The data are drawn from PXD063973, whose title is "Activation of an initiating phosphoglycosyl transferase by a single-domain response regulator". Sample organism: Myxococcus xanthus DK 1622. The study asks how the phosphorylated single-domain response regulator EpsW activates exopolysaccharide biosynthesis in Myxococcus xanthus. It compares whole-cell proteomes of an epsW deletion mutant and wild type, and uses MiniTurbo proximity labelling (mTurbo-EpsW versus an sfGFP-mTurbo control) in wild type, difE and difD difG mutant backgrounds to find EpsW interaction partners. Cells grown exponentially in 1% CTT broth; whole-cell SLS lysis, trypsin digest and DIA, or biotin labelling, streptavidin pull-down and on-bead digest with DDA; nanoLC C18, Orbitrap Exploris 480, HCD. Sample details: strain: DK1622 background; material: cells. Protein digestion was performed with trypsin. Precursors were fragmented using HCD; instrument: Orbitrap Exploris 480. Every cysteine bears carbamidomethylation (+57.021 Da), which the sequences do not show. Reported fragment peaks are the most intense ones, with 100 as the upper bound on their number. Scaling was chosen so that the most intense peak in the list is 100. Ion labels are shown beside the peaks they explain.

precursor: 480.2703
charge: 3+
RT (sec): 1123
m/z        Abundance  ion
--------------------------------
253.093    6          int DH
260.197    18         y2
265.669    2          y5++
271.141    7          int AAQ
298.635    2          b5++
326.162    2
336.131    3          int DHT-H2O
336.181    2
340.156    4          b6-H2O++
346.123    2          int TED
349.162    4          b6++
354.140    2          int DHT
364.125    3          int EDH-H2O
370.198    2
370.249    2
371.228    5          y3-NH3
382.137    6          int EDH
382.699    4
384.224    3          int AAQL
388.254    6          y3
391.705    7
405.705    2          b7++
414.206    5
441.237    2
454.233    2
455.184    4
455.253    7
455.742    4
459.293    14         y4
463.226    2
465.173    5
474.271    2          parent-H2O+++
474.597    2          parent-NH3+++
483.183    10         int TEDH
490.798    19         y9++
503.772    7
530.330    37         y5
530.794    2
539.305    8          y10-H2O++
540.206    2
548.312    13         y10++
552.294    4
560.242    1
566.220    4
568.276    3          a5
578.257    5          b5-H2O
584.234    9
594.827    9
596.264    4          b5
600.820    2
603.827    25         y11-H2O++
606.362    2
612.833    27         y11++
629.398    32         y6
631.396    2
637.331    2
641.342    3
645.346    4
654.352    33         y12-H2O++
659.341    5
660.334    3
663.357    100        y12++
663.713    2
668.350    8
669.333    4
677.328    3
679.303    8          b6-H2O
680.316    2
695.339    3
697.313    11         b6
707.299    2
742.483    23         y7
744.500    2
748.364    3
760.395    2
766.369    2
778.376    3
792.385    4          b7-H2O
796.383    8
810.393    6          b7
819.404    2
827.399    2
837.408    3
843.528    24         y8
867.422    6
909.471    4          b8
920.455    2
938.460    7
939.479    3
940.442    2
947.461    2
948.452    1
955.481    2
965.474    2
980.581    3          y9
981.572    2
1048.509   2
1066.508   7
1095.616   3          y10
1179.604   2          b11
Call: LTEDHTLVAAQLK
Posterior probability: 99%
Competing matches: none
Chemical formula: C63H107N17O21
Theoretical neutral mass: 1437.7827 Da
Mass error: +4.4 ppm
Matched intensity: 72%
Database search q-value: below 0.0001
Source protein: Protein phosphatase/cyclic nucleotide-binding domain protein (MXAN_4398, Q1D452)
Position in protein: 145-157
Precursor neutral mass: 1437.789 Da
Order taken from the database: L12-K13